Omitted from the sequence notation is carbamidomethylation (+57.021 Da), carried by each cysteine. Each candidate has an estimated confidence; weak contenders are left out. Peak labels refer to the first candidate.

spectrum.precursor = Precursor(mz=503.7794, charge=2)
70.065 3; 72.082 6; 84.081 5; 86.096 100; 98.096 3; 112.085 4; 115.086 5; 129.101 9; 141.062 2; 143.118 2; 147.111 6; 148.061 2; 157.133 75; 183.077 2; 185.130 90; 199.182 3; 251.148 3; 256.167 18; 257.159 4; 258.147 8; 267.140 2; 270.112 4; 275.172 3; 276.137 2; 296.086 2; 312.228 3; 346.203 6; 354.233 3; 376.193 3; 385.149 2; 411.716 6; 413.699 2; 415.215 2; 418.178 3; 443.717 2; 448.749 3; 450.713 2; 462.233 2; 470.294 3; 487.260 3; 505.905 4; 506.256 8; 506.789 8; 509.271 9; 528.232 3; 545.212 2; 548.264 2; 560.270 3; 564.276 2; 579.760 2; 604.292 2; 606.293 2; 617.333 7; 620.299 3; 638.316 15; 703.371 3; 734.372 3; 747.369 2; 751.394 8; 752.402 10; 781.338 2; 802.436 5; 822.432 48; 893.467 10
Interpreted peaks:
y1	147.111
y2	275.172
y3	346.203
y4	509.271
y5	638.316
y6	751.394
y7	822.432
y7²⁺	411.716
y8	893.467
b2	185.130
b3	256.167
y1-H2O	129.101
y2-H2O	257.159
y2-NH3	258.147
y5-H2O	620.299
y6-NH3	734.372
a2	157.133
K-NH3 immonium	84.081
L/I immonium	86.096
Peptide candidates: {"LAALEYAQK": 0.99}
Chemical formula: C46H75N11O14; Calculated mass: 1005.5495 Da; Precursor mass error: -5.2 ppm; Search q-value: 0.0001; Protein: Cystine ABC transporter substrate-binding protein (tcyJ, A0ABR6V962); Measured neutral mass: 1005.544 Da

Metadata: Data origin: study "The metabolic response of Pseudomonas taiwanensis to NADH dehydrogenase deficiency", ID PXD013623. Sample origin: Pseudomonas taiwanensis. Sample details: strain: VLB120; material: cells. The enzyme used for digestion was trypsin. The peptides were measured on 6550 iFunnel Q-TOF LC/MS.